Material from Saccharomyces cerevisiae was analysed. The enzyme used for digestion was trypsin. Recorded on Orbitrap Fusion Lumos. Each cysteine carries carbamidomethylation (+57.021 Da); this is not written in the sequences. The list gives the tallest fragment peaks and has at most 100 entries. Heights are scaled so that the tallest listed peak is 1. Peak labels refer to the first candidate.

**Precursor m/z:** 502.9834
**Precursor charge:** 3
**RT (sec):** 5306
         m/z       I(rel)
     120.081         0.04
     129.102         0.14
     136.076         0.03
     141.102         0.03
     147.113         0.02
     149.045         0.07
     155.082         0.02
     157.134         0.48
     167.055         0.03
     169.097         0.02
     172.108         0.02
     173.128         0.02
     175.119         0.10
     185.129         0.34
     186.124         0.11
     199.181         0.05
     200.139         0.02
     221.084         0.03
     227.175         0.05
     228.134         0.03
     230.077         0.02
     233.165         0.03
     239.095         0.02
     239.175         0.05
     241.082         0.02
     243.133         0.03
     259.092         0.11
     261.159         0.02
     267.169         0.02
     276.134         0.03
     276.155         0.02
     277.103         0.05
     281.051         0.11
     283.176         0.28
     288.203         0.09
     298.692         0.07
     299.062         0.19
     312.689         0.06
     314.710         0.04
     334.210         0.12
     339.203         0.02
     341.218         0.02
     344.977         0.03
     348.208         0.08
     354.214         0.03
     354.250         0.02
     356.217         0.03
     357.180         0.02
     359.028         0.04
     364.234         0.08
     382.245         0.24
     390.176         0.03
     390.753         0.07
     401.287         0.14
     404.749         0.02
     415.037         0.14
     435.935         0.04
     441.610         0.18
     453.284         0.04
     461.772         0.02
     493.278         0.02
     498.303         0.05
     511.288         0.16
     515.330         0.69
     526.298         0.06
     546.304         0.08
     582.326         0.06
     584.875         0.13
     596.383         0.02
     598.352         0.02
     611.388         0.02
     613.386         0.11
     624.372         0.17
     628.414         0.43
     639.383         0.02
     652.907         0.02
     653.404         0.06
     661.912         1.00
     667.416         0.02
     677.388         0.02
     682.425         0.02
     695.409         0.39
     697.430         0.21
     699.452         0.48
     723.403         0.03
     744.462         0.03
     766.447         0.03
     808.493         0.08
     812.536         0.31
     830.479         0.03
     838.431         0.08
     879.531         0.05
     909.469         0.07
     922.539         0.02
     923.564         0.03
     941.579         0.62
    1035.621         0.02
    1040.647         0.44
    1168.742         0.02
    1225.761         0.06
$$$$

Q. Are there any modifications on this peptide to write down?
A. Negative.

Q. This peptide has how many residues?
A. Number of residues: 14.

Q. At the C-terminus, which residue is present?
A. Arginine (R)

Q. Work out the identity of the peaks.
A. int AP-CO 141.102, int PG 155.082, a2 157.134, int AP 169.097, y1 175.119, b2 185.129, int GK 186.124, int LI-CO 199.181, int IN-CO 200.139, int LI 227.175, int IN 228.134, int EL 243.133, int PGK 283.176, y2 288.203, y5++ 314.710, b4 339.203, int INL 341.218, b7++ 348.208, int APGK 354.214, int PGKV 382.245, y3 401.287, b8++ 404.749, y12+++ 441.610, y4-NH3 498.303, int PGKVE 511.288, y4 515.330, y10++ 584.875, y5-NH3 611.388, y11++ 613.386, int PGKVEL 624.372, y5 628.414, y12-H2O++ 652.907, y12-NH3++ 653.404, y12++ 661.912, a7 667.416, y6-NH3 682.425, b7 695.409, y13++ 697.430, y6 699.452, b8 808.493, y7 812.536, b9 879.531, y8-H2O 923.564, y8 941.579, y9 1040.647, y10 1168.742, y11 1225.761

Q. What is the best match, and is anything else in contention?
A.
* IAPGKVELAINLIR: secure, 99%